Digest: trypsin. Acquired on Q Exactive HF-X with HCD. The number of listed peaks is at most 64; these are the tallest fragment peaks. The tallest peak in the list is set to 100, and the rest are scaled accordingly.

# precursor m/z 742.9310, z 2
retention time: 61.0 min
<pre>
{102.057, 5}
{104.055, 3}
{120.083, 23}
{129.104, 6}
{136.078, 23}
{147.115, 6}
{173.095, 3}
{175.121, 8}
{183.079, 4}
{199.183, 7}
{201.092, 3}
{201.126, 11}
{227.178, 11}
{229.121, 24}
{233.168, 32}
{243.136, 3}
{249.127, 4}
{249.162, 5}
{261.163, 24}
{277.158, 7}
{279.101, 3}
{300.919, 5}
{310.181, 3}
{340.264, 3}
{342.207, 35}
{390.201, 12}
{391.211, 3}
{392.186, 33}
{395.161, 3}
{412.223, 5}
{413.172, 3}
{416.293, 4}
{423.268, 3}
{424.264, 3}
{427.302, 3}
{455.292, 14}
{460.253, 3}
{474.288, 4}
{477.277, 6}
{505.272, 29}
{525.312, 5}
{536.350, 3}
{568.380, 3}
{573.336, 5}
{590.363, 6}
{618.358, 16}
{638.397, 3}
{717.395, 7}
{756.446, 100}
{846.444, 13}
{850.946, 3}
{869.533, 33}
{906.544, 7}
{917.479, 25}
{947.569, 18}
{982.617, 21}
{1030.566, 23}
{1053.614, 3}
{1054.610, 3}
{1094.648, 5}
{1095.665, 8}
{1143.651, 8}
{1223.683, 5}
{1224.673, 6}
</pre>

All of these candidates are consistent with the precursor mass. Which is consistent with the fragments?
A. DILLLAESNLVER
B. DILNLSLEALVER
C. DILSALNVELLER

A
Matching the b and y ions to the spectrum gives 10 for A, 4 for B and 4 for C.

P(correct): 0.99
Fragment matches: 102.06 (imm(E)), 175.12 (y1), 201.13 (a2), 229.12 (b2), 340.26 (internal-ILL), 342.21 (b3), 455.29 (b4), 568.38 (b5), 717.40 (y6), 846.44 (y7), 917.48 (y8), 1030.57 (y9), 1143.65 (y10)